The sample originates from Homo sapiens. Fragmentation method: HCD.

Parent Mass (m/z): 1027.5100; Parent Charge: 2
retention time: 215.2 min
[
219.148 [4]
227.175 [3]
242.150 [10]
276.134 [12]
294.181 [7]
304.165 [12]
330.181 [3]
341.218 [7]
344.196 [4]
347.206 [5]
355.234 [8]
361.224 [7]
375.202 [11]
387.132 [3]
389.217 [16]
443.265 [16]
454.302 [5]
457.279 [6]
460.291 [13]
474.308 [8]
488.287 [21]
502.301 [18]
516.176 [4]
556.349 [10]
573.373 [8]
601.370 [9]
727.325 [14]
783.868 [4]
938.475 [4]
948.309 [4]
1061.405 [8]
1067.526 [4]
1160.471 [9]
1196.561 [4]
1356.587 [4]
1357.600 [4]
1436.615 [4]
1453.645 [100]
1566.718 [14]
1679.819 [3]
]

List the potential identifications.
VFGALLPC[+57.0215]EEC[+57.0215]SGQLVFK [99%]

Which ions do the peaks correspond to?
y2 = 294.181, y8 = 938.475, y9 = 1067.526, y10 = 1196.561, y11 = 1356.587, y12 = 1453.645, y12++ = 727.325, y13 = 1566.718, y13++ = 783.868, y14 = 1679.819, b3 = 304.165, b4 = 375.202, b5 = 488.287, b6 = 601.370, y12-NH3 = 1436.615, a2 = 219.148, a4 = 347.206, a5 = 460.291, a6 = 573.373, internal LL = 227.175, internal QL = 242.150, internal FGA = 276.134, internal QLV = 341.218, internal GALL = 355.234, internal PC[+57.0215]E = 387.132, internal FGAL = 389.217, internal PC[+57.0215]EE = 516.176, y11 isotope = 1357.600

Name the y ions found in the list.
y2, y8, y9, y10, y11, y12, y13 and y14.